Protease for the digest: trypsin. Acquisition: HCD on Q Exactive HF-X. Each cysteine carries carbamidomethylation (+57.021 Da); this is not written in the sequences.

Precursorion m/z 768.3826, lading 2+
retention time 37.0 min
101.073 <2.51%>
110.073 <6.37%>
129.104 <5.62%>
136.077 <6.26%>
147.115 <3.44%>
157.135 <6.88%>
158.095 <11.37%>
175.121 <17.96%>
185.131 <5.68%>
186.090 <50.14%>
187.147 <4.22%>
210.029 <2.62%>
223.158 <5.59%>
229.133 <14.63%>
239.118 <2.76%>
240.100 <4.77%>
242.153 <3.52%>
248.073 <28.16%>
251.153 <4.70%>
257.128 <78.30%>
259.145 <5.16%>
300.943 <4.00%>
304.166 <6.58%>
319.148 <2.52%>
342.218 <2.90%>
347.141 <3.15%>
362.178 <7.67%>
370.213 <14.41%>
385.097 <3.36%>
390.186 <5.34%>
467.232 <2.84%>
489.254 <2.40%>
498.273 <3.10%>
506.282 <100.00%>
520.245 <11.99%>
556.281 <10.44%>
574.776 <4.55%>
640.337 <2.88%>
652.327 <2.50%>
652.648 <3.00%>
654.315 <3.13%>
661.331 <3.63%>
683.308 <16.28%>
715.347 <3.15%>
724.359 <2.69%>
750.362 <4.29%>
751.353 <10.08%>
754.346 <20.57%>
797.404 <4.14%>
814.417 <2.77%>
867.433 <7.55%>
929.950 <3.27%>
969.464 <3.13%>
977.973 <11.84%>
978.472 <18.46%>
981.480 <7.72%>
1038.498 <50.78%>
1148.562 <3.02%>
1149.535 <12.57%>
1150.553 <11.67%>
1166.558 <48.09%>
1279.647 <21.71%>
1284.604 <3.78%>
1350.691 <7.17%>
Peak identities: {"257.128": "b3", "1038.498": "y9", "186.090": "b2", "1166.558": "y10", "1279.647": "y11", "754.346": "y6", "175.121": "y1", "683.308": "y5", "229.133": "a3", "370.213": "b4", "1149.535": "y10-NH3", "520.245": "y4", "158.095": "a2", "981.480": "y8", "867.433": "y7", "1350.691": "y12", "157.135": "int(AI-CO)", "304.166": "y2", "136.077": "imm. Y", "185.131": "int(AI)", "240.100": "b3-NH3", "574.776": "y10-H2O++", "242.153": "int(IQ)", "498.273": "b5", "342.218": "a4", "239.118": "b3-H2O", "101.073": "imm. Q"}
Candidate: NAAIQGNLAYSEER
Posterior probability: 0.90
Runners-up: none in contention
Modifications: none | Molecular formula: C64H102N20O24 | Theoretical neutral mass: 1534.7376 Da | Explained intensity: 59% | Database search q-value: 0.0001 | Protein: Glycosyltransferase (CKN69_08010, A0A7Z8CYM3) | Location: 312-325 | Taxon: Carnobacterium divergens | Neutral mass: 1534.751 Da